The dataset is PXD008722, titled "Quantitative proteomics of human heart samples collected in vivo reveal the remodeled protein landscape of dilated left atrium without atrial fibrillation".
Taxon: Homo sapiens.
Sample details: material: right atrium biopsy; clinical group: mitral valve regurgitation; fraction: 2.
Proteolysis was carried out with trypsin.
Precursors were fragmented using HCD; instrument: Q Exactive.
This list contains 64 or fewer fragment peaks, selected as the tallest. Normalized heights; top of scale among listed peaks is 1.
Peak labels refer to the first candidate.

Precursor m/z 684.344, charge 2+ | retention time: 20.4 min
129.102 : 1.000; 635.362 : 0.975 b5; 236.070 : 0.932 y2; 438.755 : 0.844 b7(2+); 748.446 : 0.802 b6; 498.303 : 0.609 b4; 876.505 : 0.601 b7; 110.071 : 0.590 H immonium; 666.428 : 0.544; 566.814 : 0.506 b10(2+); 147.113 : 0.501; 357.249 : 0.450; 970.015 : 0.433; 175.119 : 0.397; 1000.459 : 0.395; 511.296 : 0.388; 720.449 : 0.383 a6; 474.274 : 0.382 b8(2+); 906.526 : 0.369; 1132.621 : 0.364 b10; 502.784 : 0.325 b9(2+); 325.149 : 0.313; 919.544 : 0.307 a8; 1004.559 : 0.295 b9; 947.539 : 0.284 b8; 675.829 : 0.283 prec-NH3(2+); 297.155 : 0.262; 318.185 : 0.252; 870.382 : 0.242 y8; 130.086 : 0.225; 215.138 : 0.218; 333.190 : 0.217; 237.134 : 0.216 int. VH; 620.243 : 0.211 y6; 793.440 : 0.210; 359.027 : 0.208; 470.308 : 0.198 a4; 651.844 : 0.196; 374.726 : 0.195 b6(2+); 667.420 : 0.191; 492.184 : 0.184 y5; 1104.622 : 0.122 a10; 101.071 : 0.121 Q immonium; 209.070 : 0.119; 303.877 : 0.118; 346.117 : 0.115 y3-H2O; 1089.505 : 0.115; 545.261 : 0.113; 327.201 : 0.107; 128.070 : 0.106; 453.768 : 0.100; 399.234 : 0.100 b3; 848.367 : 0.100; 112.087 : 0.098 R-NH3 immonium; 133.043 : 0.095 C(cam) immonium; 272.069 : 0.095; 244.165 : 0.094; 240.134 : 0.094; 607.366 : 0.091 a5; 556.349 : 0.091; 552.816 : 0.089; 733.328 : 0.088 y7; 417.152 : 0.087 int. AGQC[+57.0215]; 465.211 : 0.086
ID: REIVHIQAGQC[+57.0215]G (50%); else REIVHLQAGQC[+57.0215]G (50%)
Mass alone cannot separate the I and L versions.